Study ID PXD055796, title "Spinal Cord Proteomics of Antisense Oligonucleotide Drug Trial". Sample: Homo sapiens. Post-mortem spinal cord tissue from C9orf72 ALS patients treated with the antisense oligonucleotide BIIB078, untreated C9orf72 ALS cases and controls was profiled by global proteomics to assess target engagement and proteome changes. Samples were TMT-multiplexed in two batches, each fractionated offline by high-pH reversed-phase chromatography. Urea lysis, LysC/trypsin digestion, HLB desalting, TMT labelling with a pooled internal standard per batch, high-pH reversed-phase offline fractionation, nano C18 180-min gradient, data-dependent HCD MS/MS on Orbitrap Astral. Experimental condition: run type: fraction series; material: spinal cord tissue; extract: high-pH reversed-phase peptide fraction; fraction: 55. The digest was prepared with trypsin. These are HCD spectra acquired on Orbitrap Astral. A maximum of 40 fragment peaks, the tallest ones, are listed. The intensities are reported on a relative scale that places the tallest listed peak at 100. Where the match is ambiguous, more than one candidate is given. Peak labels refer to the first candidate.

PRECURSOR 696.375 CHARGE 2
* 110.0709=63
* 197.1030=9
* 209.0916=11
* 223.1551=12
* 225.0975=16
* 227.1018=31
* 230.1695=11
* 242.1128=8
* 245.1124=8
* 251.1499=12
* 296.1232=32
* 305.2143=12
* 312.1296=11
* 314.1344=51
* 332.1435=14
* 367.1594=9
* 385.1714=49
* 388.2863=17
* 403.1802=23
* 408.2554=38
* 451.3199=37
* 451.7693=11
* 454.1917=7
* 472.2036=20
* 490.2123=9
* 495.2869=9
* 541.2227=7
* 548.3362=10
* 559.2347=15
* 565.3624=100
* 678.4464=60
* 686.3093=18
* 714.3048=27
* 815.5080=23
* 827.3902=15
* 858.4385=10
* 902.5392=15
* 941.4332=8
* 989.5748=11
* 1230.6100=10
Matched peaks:
565.3624,y2+
110.0709,imm. H
678.4464,y3+
314.1344,b3-H2O+
385.1714,b4-H2O+
451.3199,y1+
227.1018,b2-H2O+
714.3048,b7+
403.1802,b4+
815.5080,y4+
472.2036,b5-H2O+
686.3093,a7+
225.0975,int(SH)
827.3902,b8+
559.2347,b6-H2O+
902.5392,y5+
332.1435,b3+
223.1551,int(HL-CO)
251.1499,int(HL)
305.2143,intact tag
312.1296,int(SSH)
451.7693,y5++
989.5748,y6+
548.3362,y2-NH3+
495.2869,y6++
490.2123,b5+
197.1030,int(SH-CO)
941.4332,b9+
245.1124,b2+
Likeliest peptide: (ac)-TTSASSHLNK(tmtpro) 99%
Modified residues: acetylation on the N-terminus and a TMTpro tag on K10; Elemental formula: C52[13C]7H99N15[15N]2O21; Theoretical neutral mass: 1390.7377 Da; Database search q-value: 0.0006; From protein: Glutamine synthetase (GLUL, P15104); Location: 2-11; Residues the ladder does not order: T1-T2